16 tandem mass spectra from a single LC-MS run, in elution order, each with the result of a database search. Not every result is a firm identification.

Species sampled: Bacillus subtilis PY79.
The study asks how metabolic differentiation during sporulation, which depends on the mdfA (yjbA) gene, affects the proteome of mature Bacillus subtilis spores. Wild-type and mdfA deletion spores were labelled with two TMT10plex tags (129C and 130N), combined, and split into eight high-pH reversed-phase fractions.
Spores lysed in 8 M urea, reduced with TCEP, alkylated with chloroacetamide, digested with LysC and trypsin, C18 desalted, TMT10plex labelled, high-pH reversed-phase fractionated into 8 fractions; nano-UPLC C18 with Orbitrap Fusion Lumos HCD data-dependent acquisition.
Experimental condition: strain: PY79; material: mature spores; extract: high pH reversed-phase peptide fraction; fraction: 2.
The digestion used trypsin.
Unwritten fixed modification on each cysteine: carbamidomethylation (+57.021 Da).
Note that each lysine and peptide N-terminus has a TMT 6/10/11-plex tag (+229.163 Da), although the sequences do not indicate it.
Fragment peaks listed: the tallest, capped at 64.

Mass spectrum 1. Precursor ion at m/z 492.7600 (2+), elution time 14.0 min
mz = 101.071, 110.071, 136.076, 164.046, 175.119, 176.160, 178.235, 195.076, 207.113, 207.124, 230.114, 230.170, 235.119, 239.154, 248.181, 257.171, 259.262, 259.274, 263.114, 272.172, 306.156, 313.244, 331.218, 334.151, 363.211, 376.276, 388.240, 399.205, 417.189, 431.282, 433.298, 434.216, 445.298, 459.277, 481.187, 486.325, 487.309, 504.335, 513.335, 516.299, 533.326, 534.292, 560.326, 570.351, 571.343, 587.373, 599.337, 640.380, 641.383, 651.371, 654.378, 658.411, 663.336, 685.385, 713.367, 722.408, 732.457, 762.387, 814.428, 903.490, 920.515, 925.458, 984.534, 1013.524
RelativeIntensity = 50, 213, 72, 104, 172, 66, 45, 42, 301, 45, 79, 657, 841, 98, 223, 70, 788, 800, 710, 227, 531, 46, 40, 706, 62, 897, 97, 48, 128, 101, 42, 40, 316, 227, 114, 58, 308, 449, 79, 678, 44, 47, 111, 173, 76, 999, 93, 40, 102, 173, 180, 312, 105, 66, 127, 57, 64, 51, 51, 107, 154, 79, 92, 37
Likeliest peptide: TGVT[Phospho]AAR
Confidence: very likely, 85%
Other possibilities: nothing close
Formula: C35[13C]4H71N11[15N]O15P
Share of listed intensity explained: 12%
Cleavages seen: 4 of 6
Assigned peaks:
  230.170 tag ion
  487.309 b3
  570.351 b4-98
  175.119 y1
  481.187 y4-17
  641.383 b5-98
  388.240 b2
  331.218 b1

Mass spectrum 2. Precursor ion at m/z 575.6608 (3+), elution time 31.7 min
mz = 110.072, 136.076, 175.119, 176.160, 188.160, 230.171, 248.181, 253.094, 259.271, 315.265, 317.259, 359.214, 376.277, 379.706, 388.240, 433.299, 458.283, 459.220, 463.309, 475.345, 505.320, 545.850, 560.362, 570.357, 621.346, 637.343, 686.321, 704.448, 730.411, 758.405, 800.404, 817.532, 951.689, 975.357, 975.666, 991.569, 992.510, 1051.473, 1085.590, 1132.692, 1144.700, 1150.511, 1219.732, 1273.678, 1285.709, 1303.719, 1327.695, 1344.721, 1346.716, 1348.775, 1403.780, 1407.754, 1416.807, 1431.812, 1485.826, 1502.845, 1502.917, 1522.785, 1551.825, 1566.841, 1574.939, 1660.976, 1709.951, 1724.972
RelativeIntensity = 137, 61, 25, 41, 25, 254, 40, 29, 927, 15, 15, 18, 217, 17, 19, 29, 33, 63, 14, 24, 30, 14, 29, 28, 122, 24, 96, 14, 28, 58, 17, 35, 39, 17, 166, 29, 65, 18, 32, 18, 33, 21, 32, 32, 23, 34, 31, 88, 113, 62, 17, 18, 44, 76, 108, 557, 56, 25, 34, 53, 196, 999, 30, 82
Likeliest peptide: M[Oxidation]EEDIKEK
Confidence: very likely, 90%
Other possibilities: nothing close
Formula: C66[13C]12H132N13[15N]3O24S
Share of listed intensity explained: 17%
Cleavages seen: 6 of 7
Assigned peaks:
  230.171 tag ion
  376.277 y1
  975.666 y4
  686.321 b4-64
  1724.972 precursor
  1348.775 y7
  1219.732 y6
  505.320 y2
  1285.709 b7-64
  545.850 y5^2

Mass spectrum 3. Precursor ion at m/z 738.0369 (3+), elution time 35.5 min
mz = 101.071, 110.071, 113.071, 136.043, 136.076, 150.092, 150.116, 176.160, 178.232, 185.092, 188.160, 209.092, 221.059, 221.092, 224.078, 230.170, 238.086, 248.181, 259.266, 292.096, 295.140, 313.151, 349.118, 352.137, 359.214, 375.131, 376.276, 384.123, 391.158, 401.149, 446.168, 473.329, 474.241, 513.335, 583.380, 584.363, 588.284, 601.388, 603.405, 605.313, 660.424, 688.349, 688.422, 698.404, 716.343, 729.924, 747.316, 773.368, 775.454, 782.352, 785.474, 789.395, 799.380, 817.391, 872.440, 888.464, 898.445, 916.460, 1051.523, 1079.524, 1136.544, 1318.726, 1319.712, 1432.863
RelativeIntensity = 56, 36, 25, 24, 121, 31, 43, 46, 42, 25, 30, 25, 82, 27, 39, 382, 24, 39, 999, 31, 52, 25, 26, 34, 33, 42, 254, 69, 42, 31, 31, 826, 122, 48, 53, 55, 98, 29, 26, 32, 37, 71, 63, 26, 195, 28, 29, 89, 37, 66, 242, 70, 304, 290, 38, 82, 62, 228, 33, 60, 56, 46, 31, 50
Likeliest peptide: no reliable match

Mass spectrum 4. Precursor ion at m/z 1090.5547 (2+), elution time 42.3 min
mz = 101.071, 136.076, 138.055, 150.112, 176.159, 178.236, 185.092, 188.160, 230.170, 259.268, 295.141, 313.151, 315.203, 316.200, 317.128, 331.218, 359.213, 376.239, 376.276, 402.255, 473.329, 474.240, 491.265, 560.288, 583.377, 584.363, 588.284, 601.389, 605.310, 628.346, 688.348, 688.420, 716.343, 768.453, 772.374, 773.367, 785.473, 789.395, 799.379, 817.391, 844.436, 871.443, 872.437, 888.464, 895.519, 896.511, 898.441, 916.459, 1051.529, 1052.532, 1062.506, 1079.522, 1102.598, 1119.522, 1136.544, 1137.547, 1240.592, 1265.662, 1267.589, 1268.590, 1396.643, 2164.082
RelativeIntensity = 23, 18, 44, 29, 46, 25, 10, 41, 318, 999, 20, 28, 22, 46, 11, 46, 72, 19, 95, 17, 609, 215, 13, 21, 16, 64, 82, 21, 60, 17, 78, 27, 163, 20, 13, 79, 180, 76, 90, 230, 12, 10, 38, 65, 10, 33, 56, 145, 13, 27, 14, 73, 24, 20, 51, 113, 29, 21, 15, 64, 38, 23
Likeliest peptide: EDNQTVYGMQPSQPK
Confidence: near certain, 99%
Other possibilities: nothing close
Formula: C88[13C]8H152N22[15N]2O31S
Share of listed intensity explained: 62%
Cleavages seen: 14 of 14
Assigned peaks:
  473.329 y2
  230.170 tag ion
  817.391 b5
  474.240 b2
  785.473 y5
  716.343 b4
  916.459 b6
  376.276 y1
  799.379 b5-18
  588.284 b3
  688.348 a4
  789.395 a5
  1079.522 b7
  359.213 b1
  888.464 a6
  584.363 y3-17
  898.441 b6-18
  1136.544 b8
  331.218 a1
  896.511 y6-17
  313.151 QPS internal
  688.420 y4
  101.071 imm Q
  601.389 y3
  560.288 a3
  768.453 y5-17
  1119.522 b8-17
  295.141 QPS-18 internal
  136.076 imm Y
  583.377 y3-18
  1267.589 b9
  1051.529 a7
  317.128 GMQ internal
  185.092 PS internal
  895.519 y6-18

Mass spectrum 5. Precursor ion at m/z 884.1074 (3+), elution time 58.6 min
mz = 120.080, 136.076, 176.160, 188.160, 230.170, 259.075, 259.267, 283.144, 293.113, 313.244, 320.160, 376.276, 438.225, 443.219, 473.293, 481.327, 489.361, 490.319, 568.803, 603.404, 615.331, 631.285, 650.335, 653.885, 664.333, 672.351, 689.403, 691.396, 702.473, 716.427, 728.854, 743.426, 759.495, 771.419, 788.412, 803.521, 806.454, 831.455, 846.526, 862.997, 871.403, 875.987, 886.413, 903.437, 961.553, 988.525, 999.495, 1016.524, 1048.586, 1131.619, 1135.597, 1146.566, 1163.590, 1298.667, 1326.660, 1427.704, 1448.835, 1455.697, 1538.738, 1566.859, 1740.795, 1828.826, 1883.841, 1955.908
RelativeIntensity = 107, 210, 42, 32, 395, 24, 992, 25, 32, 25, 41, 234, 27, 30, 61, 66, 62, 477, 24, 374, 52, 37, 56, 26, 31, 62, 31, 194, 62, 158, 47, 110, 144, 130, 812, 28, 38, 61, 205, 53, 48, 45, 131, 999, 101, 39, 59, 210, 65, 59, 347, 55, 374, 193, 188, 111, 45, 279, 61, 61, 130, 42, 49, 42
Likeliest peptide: no peptide assigned

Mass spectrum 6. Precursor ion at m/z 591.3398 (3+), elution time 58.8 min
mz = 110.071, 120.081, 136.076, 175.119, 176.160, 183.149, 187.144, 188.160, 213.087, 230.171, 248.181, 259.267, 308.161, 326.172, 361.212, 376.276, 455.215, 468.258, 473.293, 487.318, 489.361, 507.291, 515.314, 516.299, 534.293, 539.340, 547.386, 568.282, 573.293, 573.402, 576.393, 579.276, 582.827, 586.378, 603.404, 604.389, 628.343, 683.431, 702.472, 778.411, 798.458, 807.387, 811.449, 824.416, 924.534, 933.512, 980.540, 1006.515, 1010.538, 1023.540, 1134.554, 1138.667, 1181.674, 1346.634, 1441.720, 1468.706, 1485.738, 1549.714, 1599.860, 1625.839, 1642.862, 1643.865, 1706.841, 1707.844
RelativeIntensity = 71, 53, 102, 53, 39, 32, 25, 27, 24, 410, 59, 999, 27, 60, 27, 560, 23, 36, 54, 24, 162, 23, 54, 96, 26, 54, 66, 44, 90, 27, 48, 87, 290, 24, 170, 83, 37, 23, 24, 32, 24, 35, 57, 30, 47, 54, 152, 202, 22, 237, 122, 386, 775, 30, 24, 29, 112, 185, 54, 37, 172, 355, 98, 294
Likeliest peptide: unidentified

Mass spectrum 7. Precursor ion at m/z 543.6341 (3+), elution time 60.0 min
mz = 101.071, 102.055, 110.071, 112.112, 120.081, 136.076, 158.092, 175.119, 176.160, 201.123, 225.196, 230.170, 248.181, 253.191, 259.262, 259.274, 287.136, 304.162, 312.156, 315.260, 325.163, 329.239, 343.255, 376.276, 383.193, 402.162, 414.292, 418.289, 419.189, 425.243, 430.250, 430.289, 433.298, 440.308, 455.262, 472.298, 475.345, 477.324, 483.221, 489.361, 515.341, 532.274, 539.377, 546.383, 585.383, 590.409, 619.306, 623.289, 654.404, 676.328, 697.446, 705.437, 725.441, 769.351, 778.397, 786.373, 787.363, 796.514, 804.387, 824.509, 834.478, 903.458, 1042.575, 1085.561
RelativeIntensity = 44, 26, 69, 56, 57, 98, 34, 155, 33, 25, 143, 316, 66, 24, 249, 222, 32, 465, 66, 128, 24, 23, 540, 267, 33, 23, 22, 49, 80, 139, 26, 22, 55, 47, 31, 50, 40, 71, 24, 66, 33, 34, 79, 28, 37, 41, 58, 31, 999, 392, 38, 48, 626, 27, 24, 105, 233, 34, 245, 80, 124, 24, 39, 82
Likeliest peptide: VPVNSVQGSLDER
Confidence: near certain, 99%
Other possibilities: nothing close
Formula: C66[13C]4H118N19[15N]O24
Share of listed intensity explained: 31%
Cleavages seen: 9 of 12
Assigned peaks:
  304.162 y2
  676.328 y6
  230.170 tag ion
  804.387 y7
  787.363 y7-17
  175.119 y1
  786.373 y7-18
  419.189 y3
  619.306 y5
  101.071 imm Q
  158.092 y1-17
  532.274 y4
  287.136 y2-17
  102.055 imm E
  903.458 y8
  329.239 b1
  402.162 y3-17

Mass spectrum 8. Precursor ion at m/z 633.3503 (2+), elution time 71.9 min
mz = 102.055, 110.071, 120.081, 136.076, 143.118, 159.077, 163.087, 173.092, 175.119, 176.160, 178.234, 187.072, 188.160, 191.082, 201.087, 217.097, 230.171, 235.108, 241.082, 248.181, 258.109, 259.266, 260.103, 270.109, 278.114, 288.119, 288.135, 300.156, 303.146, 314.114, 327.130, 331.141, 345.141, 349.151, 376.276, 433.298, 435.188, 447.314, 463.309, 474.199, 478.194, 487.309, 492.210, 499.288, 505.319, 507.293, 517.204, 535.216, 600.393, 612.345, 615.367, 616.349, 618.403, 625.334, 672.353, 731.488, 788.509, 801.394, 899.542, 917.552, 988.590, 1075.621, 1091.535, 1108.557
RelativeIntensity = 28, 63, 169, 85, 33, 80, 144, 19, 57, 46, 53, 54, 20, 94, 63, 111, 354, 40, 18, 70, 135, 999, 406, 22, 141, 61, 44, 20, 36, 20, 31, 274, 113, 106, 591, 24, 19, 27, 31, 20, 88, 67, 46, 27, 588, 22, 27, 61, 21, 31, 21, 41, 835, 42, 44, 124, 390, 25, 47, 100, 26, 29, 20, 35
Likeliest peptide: no confident match

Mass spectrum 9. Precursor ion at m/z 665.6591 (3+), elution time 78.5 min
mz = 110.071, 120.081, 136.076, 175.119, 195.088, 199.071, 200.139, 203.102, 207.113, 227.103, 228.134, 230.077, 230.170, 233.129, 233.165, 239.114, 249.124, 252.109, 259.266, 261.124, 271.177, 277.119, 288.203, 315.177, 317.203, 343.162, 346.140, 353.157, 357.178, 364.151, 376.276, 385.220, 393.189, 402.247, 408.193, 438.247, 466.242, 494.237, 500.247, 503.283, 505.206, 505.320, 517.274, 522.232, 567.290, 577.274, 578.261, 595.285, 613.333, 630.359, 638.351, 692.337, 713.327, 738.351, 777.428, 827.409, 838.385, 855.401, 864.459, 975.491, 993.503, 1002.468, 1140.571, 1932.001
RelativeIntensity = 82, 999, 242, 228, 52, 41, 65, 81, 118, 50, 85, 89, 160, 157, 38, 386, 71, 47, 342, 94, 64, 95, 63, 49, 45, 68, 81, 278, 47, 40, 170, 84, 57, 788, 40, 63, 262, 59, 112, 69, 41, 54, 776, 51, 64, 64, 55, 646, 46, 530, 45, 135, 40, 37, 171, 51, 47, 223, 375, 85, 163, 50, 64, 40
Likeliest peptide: DFAEYFESTDGQK
Confidence: toss-up, 60%
Other possibilities: nothing close
Assigned peaks:
  120.081 imm F
  864.459 y6
  136.076 imm Y
  855.401 b5
  777.428 y5
  376.276 y1
  993.503 y7
  230.170 tag ion
  692.337 b4
  975.491 y7-18
  346.140 AEY-18 internal
  1140.571 y8
  827.409 a5
  1002.468 b6
  317.203 a1
  364.151 AEY internal

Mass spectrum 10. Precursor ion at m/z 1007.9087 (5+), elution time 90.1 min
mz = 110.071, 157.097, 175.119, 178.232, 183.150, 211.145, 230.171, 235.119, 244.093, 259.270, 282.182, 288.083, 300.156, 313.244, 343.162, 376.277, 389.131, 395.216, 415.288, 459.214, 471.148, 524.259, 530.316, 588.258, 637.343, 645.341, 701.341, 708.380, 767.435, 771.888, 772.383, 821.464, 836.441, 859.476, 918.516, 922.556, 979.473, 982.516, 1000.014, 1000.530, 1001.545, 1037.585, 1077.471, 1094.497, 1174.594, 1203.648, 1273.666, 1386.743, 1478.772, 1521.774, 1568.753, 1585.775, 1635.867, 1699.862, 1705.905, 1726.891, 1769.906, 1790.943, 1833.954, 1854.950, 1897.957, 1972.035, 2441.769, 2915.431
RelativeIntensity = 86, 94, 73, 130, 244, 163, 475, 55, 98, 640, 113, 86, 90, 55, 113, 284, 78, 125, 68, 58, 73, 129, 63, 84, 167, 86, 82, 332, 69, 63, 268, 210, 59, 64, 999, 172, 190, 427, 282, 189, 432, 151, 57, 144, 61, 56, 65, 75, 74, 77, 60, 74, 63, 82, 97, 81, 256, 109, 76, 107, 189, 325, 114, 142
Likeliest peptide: not identified

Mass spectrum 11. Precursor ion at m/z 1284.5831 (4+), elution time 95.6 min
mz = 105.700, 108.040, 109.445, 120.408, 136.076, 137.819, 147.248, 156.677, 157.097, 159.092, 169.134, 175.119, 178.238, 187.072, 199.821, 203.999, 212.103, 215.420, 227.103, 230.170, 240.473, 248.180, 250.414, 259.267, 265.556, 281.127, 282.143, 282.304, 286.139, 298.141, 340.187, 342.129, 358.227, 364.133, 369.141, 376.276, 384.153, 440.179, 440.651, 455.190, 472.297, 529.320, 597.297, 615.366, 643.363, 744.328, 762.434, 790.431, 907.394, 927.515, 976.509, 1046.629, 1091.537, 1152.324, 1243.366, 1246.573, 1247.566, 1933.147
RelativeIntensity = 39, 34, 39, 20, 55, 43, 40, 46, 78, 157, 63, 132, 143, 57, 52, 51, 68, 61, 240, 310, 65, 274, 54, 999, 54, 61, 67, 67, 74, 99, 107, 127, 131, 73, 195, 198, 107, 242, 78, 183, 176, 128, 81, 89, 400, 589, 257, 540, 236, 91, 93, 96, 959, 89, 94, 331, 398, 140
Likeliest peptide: no confident match

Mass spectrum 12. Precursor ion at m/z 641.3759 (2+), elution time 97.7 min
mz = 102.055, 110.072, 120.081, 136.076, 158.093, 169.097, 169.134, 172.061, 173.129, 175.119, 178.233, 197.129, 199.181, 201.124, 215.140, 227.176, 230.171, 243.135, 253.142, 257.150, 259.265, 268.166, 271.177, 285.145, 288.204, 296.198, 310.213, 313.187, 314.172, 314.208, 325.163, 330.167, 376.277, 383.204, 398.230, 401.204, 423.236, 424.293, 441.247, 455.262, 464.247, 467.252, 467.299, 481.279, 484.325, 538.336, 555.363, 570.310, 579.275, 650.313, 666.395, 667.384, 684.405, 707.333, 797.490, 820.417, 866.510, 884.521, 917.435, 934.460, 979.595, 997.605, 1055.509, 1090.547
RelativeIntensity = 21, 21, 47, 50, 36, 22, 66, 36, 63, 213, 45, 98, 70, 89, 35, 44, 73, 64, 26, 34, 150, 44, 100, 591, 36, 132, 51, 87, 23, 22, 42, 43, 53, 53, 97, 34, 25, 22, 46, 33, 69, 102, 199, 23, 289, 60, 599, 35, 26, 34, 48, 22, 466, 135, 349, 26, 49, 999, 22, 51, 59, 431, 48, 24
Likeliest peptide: no peptide assigned

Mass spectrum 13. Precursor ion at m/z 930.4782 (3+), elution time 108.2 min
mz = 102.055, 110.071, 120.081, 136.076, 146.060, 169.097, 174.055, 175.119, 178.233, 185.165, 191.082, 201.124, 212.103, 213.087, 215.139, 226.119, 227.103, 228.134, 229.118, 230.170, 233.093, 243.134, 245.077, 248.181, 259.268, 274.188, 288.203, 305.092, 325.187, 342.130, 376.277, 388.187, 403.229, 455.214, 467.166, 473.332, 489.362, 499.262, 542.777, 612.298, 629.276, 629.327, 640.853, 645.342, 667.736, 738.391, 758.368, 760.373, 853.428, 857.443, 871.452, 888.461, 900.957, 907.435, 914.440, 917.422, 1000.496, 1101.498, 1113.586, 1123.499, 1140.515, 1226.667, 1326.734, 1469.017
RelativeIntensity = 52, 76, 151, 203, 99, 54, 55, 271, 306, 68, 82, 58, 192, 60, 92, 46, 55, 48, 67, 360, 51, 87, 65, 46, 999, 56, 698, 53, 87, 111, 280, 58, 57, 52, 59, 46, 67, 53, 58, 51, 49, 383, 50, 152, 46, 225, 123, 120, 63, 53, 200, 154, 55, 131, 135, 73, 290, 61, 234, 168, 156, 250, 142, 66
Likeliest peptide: no peptide assigned

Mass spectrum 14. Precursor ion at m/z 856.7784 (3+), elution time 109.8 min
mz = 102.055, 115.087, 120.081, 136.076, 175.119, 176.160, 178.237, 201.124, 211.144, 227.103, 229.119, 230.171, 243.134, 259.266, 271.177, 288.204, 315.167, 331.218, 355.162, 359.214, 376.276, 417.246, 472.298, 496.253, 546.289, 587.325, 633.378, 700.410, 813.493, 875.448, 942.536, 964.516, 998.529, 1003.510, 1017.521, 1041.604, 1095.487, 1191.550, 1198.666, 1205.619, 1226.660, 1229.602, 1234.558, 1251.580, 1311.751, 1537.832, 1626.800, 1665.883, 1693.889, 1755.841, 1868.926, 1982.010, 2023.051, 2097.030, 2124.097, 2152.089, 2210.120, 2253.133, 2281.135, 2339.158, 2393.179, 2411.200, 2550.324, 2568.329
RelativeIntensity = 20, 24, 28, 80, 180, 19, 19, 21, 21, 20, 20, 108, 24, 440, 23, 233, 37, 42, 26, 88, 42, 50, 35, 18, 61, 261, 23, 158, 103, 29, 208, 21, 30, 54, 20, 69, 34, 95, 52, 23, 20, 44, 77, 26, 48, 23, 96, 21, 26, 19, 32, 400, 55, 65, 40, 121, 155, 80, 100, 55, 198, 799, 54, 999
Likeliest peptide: EINKQLDGCFEEMVEIR
Confidence: toss-up, 45%
Other possibilities: nothing close
Assigned peaks:
  2568.329 precursor
  288.204 y2
  175.119 y1
  2210.120 y16
  2152.089 b14
  230.171 tag ion
  2281.135 b15
  359.214 b1
  2253.133 a15
  2097.030 y15
  417.246 y3
  331.218 a1
  2124.097 a14
  472.298 b2
  120.081 imm F
  271.177 y2-17
  102.055 imm E

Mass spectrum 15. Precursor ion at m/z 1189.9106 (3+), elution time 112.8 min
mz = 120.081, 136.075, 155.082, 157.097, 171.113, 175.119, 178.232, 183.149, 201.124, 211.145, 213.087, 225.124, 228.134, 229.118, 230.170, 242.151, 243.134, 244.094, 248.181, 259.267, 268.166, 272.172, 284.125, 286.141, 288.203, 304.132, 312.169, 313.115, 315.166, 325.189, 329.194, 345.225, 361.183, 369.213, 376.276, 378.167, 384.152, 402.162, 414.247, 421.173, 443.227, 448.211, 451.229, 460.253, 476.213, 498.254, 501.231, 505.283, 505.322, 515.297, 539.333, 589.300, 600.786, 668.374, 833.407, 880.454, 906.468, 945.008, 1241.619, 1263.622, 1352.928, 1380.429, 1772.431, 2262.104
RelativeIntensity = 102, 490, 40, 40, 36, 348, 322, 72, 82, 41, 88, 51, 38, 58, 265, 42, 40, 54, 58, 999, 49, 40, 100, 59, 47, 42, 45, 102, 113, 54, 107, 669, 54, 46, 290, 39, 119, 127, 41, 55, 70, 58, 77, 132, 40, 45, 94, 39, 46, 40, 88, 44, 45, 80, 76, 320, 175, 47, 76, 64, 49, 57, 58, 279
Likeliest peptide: none found

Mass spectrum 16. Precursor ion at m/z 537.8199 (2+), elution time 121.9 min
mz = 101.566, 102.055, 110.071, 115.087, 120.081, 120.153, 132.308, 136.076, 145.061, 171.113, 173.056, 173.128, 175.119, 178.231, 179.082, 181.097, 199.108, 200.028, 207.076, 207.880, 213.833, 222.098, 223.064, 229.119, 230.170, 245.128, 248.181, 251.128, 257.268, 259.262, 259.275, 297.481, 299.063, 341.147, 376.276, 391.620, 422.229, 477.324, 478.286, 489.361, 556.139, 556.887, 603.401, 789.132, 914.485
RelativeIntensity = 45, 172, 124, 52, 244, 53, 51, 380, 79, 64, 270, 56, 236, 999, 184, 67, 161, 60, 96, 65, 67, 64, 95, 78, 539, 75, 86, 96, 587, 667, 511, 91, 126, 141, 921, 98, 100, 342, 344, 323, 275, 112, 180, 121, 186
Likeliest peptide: unassigned